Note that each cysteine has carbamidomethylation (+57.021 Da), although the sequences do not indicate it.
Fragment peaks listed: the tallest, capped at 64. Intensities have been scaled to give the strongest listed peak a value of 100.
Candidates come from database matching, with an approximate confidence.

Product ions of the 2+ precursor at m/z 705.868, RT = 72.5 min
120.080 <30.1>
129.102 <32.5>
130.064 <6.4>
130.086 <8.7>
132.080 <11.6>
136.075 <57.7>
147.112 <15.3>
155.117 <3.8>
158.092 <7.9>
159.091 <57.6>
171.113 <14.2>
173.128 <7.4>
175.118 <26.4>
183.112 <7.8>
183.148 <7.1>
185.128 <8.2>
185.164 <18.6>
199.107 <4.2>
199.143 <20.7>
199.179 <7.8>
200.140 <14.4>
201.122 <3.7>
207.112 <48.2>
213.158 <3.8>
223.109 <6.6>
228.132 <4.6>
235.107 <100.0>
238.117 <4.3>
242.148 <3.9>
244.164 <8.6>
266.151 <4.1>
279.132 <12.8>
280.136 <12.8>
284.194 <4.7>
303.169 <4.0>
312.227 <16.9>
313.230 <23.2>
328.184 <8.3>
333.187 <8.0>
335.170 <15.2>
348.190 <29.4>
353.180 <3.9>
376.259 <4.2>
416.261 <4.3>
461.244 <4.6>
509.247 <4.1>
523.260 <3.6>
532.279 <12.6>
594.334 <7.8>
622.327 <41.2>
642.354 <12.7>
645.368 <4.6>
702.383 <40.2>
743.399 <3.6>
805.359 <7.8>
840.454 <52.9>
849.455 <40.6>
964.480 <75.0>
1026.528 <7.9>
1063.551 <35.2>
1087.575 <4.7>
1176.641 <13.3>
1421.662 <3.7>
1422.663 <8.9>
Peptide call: YALVDFGLAQGTR (confidence 0.99)
Elemental formula: C64H99N17O19
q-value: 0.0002
From protein: Cell division cycle 7-related protein kinase (Cdc7, Q9Z0H0)
Location: 186-198
Organism: Mus musculus
Measured neutral mass: 1409.721 Da
Fragment ions:
  175.12 y1
  333.19 y3
  461.24 y4
  532.28 y5
  645.37 y6
  702.38 y7
  849.46 y8
  964.48 y9
  1063.55 y10
  1176.64 y11
  235.11 b2
  348.19 b3
  158.09 y1-NH3
  207.11 a2
  171.11 internal-GL
  185.13 internal-AL
  185.16 internal-LV-CO
  213.16 internal-LV
  242.15 internal-GLA
  284.19 internal-ALV
  328.18 internal-LVD
  120.08 immonium F
  136.08 immonium Y

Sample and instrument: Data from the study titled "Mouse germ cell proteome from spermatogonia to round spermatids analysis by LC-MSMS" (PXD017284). Sampled organism(s): Mus musculus. Proteolysis: trypsin. How were the spectra acquired? On Q Exactive HF, using HCD.